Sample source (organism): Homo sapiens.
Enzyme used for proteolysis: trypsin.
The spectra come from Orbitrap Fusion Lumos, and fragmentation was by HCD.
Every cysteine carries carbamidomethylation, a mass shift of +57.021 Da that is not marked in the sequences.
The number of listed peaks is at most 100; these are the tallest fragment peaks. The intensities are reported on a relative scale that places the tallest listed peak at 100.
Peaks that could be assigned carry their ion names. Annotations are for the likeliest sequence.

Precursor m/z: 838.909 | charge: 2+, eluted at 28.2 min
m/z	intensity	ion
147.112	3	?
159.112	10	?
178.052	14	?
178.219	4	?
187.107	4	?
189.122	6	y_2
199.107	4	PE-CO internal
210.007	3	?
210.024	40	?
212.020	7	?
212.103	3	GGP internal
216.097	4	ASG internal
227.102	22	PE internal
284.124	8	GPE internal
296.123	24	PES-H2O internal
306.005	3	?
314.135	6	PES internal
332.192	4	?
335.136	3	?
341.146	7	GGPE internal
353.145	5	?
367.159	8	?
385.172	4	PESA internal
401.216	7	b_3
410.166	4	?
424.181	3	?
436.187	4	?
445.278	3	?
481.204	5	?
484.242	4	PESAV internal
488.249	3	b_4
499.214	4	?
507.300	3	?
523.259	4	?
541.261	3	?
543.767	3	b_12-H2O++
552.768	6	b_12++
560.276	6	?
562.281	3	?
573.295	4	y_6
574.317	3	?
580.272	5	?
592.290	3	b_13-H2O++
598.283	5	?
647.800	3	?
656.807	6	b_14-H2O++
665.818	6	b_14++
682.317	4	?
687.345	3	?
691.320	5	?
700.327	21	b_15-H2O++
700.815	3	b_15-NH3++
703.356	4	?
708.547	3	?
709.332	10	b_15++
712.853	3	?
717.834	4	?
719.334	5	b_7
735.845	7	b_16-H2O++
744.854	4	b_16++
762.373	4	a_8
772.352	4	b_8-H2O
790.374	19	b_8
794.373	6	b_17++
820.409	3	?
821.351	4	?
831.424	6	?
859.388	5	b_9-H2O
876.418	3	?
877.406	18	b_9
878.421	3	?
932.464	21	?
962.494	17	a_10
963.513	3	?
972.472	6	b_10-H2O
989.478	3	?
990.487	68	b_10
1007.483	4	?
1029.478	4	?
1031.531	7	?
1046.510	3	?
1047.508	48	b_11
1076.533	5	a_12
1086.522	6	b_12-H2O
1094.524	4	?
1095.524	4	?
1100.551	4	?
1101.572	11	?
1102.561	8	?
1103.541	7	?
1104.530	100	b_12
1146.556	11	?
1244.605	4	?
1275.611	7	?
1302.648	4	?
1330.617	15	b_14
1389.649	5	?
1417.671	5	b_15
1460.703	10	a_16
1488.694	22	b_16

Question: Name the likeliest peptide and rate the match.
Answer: R(+10)YASGSSASLGGPESAVA
Confidence: 99%

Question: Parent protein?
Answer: Plectin (PLEC, Q15149), residues 4667 to 4684.

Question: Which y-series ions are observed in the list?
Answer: y2 and y6.

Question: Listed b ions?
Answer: b3, b4, b7, b8, b9, b10, b11, b12, b14, b15, b16 and b17.